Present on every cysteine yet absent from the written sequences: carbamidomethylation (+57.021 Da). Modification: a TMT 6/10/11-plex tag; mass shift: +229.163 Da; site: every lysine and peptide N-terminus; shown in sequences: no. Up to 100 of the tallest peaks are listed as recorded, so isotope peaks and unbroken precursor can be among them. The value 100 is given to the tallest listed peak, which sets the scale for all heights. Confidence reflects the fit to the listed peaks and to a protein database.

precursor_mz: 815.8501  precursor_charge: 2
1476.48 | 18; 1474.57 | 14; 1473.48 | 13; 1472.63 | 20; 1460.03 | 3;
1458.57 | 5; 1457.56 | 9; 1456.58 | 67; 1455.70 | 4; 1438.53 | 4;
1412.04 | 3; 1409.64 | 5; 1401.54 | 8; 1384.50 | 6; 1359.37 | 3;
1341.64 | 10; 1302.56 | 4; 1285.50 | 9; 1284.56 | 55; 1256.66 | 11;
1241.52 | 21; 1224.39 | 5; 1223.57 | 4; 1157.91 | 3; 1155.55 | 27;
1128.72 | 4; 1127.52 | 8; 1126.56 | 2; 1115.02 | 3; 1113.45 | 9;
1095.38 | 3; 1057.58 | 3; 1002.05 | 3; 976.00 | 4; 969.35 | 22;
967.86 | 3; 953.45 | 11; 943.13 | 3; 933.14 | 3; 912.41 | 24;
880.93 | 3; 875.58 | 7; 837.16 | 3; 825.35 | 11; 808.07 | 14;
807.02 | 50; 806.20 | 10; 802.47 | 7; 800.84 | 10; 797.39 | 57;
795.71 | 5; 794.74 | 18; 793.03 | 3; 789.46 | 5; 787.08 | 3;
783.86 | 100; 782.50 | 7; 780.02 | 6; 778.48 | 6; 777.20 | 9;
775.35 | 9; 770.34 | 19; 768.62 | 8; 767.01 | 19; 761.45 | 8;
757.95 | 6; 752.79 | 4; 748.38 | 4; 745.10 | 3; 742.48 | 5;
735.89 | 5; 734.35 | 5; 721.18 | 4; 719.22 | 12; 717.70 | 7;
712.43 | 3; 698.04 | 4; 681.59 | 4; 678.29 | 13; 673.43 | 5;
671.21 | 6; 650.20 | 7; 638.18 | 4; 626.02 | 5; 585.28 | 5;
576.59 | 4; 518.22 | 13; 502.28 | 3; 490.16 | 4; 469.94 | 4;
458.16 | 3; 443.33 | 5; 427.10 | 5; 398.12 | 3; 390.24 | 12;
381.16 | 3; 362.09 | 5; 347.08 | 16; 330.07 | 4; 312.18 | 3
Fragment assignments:
- y3+ +GDR, 347.08
- y6+ +GWE, 719.22
- y7+ +S, 806.20
- y8+ +F, 953.45
- y9+ +C, 1113.45
- y10+ +Q, 1241.52
- b1+ +C, 390.24
- b2+ +Q, 518.22
- b3+ +C, 678.29
- b4+ +F, 825.35
- b5+ +S, 912.41
- b6+ +G, 969.35
- b7+ +W, 1155.55
- b8+ +E, 1284.56
- b9+ +G, 1341.64
- b10+ +D, 1456.58
- y4-H2O+, 458.16
- y9-H2O+, 1095.38
- y10-H2O+, 1223.57
- b10-H2O+, 1438.53
- a3+, 650.20
- a4+, 797.39
- a7+, 1127.52
- parent-H2O++, 807.02
- b8+ M+1, 1285.50
- b10+ M+1, 1457.56
First choice: CQCFSGWEGDR 0.99
PTMs: only the fixed ones
Error: -0.6 ppm
Share of listed intensity explained: 47%
Cleavages seen: 10 of 10
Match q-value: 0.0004
Measured neutral mass: 1629.686 Da
Order not shown by the fragments: none

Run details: In terms of species, the sample is from Homo sapiens. Recorded for this sample: fraction: 17. The proteins underwent trypsin digestion. The mass spectrometer used was Orbitrap Fusion Lumos, with CID as the fragmentation method. Fragment m/z values are accurate only to about 0.5.